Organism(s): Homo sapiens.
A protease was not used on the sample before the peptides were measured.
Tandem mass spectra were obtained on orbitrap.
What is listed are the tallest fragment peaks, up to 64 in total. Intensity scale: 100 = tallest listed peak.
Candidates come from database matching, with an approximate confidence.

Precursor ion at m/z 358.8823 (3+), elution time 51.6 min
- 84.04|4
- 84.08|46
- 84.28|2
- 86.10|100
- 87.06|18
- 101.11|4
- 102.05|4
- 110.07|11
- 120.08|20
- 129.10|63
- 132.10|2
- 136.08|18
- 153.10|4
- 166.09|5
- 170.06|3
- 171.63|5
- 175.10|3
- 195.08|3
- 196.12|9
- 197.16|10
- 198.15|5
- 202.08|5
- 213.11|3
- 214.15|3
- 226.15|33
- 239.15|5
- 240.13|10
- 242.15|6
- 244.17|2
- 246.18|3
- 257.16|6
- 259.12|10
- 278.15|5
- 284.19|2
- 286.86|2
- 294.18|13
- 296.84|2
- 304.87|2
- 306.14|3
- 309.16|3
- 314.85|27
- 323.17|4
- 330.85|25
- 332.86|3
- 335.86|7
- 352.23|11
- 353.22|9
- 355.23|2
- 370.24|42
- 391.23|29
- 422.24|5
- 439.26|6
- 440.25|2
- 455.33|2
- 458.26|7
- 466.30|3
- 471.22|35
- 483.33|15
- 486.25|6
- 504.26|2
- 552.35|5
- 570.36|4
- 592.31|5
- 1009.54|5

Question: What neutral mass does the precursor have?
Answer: In daltons, 1073.625, from (m/z − 1.00728) × 3.

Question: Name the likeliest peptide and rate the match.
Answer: {"KQILSNPKF": 0.99}

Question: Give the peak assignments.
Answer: 166.09 (y1) | 294.18 (y2) | 391.23 (y3) | 196.12 (y3++) | 592.31 (y5) | 257.16 (b2) | 370.24 (b3) | 483.33 (b4) | 570.36 (b5) | 239.15 (b2-H2O) | 240.13 (b2-NH3) | 120.08 (b2-H2O++) | 352.23 (b3-H2O) | 353.22 (b3-NH3) | 466.30 (b4-NH3) | 552.35 (b5-H2O) | 101.11 (a1) | 455.33 (a4) | 202.08 (internal SN) | 214.15 (internal QI-CO) | 226.15 (internal PK) | 242.15 (internal QI) | 355.23 (internal QIL) | 84.04 (immonium Q-NH3) | 84.08 (immonium K-NH3) | 86.10 (immonium L/I) | 87.06 (immonium N)